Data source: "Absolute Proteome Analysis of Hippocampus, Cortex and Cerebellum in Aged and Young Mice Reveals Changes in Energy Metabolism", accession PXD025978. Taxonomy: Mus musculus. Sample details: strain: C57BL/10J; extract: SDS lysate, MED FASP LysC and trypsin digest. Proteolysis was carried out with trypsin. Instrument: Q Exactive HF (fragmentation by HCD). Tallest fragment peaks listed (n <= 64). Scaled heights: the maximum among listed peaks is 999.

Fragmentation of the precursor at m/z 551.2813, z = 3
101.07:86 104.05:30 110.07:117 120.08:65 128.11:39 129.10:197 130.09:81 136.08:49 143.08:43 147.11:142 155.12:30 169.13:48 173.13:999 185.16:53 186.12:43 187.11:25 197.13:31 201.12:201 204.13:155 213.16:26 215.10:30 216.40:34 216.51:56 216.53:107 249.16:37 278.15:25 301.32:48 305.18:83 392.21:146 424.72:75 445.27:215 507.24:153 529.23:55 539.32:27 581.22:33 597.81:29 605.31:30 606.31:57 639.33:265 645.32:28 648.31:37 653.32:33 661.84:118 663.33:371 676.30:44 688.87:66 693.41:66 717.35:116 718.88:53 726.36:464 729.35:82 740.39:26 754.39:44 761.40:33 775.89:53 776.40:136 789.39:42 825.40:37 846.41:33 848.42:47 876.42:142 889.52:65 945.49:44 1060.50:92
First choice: TVEQRDFIGVDSTGK [0.99]
PTMs: none | Elemental formula: C70H114N20O26 | Precursor mass error: +0.5 ppm | Share of listed intensity explained: 64% | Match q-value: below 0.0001 | Protein match: Translation initiation factor eIF2B subunit gamma (Eif2b3, A0AUM9) | Protein positions: 64-78 | Organism: Mus musculus | Neutral mass: 1650.822 Da | Order taken from the database: R5-D6
Explained peaks:
immonium Q 101.07
immonium F 120.08
y1-H2O 129.10
y1-NH3 130.09
y1 147.11
a2 173.13
y2-H2O 186.12
y2-NH3 187.11
b2 201.12
y2 204.13
int. VD 215.10
y3 305.18
y4 392.21
y5 507.24
int. EQRD 529.23
y11²⁺ 597.81
y6 606.31
y7-H2O 645.32
y12-NH3²⁺ 653.32
y12²⁺ 661.84
y7 663.33
y13-H2O²⁺ 717.35
y13²⁺ 726.36
b6 729.35
y14²⁺ 775.89
a7 848.42
b7 876.42